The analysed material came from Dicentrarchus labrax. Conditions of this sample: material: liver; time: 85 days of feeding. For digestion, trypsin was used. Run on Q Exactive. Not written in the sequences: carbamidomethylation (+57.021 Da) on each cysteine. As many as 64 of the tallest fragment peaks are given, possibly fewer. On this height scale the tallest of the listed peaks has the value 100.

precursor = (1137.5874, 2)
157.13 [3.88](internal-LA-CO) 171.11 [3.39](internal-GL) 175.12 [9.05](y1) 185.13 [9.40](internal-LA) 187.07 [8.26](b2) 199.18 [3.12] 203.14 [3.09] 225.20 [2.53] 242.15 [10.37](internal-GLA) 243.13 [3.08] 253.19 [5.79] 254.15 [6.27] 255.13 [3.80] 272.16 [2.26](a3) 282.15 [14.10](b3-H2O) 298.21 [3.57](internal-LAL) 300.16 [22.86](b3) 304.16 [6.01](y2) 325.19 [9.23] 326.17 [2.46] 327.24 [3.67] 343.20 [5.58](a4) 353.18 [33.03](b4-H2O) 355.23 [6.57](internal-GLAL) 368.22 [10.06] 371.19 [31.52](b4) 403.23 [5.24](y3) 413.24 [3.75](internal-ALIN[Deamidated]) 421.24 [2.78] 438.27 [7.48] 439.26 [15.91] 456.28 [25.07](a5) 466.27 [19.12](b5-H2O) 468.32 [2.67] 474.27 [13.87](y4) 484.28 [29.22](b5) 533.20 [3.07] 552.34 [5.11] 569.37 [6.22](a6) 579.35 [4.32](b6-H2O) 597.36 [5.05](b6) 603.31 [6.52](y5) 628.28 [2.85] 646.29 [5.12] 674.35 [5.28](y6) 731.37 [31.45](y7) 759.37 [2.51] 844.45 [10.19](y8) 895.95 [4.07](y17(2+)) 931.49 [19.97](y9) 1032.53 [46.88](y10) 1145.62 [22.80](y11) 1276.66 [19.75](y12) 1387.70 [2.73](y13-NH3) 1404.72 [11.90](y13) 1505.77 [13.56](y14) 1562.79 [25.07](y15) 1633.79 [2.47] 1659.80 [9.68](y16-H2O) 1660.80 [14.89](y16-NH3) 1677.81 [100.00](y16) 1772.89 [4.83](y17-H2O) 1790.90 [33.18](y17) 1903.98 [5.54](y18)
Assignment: EGLALIN[Deamidated]GTQMITSLGAEAVER (prob. 99%)
Modifications: deamidation on N7
Matched intensity: 87%
Bonds covered: 20 of 21
Species: Dicentrarchus labrax
Residues whose order the peaks leave open: E1-G2